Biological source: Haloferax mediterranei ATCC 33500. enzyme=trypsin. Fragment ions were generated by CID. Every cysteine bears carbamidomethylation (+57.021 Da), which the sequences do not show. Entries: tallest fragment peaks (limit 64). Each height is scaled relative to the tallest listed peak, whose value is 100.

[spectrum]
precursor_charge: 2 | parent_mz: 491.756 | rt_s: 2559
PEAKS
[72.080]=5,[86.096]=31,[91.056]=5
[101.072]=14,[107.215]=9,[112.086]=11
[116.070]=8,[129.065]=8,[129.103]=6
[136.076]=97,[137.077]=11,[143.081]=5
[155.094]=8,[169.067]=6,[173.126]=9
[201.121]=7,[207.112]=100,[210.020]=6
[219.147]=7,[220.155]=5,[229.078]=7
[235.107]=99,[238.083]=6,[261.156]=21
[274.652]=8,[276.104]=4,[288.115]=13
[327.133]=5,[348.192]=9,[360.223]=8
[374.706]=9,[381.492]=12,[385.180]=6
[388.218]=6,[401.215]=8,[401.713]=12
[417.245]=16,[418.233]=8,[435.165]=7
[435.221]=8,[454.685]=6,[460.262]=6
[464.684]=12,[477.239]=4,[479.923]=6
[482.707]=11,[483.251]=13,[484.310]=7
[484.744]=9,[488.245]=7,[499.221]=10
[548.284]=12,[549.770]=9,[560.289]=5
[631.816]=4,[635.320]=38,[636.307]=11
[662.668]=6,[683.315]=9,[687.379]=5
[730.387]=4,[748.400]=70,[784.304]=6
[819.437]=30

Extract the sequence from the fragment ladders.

Since the precursor at m/z 491.756 has charge 2+, its neutral mass is 981.497 Da.

The y-ion series, read from the C-terminus, with a start of 19.018 (water plus a proton):
y2 261.156: +242.138 = a gap consistent with E + L/I, or K + N
y3 360.223: +99.067 = V
y4 417.245: +57.022 = G
y5 548.284: +131.039 = M
y6 635.320: +87.036 = S
y7 748.400: +113.080 = L/I
y8 819.437: +71.037 = A
The whole peptide (MH+) lies 163.07 above the last y ion, matching Y

Stepping through the b ions from the N-terminus, beginning from a proton (1.007):
b2 235.107: +234.100 = a gap consistent with A + Y, or F + S, or H + P
b3 348.192: +113.085 = L/I
b4 435.221: +87.029 = S

That gives YALSMGV(242.138 Da); these steps do not settle the rest. Mass does not tell L from I, so L stands for either.

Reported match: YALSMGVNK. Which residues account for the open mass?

242.138 Da is NK, whose residues add up to 242.138.
Calculated mass 981.495 Da; observed 981.497 Da.

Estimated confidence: 0.99
Fragment ions: V immonium (72.080) | L/I immonium (86.096) | y1-H2O (129.103) | Y immonium (136.076) | a2 (207.112) | b2 (235.107) | y2 (261.156) | b3 (348.192) | y3 (360.223) | y7++ (374.706) | y8-H2O++ (401.215) | y8-NH3++ (401.713) | y4 (417.245) | b4 (435.221) | y5 (548.284) | y6 (635.320) | y7-H2O (730.387) | y7 (748.400) | y8 (819.437)